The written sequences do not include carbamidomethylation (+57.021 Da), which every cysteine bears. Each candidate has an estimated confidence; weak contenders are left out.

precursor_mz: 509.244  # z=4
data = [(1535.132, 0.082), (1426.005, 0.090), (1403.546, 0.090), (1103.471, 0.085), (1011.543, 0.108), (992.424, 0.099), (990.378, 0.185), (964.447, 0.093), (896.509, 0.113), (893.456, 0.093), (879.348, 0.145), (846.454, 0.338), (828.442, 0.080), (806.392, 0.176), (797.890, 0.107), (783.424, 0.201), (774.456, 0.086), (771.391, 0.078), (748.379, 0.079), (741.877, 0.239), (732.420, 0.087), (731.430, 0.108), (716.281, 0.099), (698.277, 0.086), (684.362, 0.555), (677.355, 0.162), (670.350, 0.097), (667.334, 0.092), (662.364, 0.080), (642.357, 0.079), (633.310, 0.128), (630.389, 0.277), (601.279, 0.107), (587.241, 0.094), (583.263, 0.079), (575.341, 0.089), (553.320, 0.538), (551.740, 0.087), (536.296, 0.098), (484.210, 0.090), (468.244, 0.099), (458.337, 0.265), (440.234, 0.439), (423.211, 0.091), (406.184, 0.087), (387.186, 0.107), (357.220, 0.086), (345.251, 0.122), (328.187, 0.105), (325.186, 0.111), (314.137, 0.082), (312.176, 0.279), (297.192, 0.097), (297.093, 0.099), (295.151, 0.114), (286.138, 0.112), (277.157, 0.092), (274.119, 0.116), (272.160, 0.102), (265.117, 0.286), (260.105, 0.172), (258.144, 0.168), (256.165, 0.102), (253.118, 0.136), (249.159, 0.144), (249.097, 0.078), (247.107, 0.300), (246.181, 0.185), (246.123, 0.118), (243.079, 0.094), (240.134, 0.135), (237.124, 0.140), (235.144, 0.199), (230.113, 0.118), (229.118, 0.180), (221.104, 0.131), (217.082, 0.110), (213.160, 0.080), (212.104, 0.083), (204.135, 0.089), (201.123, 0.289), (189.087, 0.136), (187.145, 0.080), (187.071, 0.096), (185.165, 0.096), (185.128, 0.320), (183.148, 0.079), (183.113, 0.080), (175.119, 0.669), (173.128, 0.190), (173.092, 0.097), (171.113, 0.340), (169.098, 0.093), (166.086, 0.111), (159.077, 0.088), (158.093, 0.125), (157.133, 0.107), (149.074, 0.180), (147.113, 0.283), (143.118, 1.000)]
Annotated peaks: y1-NH3 (158.09) | y1 (175.12) | b2-NH3 (243.08) | b2 (260.11) | y2-NH3 (295.15) | y2 (312.18) | DLV internal (328.19) | y3-NH3 (423.21) | y3 (440.23) | y4-NH3 (536.30) | y4 (553.32) | y5-NH3 (667.33) | y11++ (677.36) | y5 (684.36) | y12++ (741.88) | y6 (783.42) | y13-NH3++ (797.89) | y13++ (806.39) | y7 (896.51) | y8 (1011.54)
Call: MQYEEGERDLVMLQHR, 99%
Modifications: none; Bond coverage: 12 of 15; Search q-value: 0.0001; Protein: Saccharopine dehydrogenase [NADP(+), L-glutamate-forming] (MMYC01_204197, A0A175W342); Protein positions: 348-363; Stretches of unproven order: M1-Q2, G6-R8

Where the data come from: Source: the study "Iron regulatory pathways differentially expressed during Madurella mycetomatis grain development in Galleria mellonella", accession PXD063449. Origin (species): Madurella mycetomatis. Mycelia grown 7 days in iron-deplete medium, ground in liquid nitrogen, SDS lysis, FASP tryptic digest; 250 ng peptides on Dionex RSLCnano with Q Exactive, 2 h 13 min gradient, Top15 DDA; Proteome Discoverer search. Recorded for this sample: strain: MM55; material: mycelia; treatment: iron limitation; time: 7 days; medium: iron-deplete yeast nitrogen base with glucose and glutamine, pH 6.5; extract: SDS lysate, FASP tryptic digest. Protein cleavage by trypsin. Tandem mass spectra were obtained on Q Exactive by means of HCD fragmentation.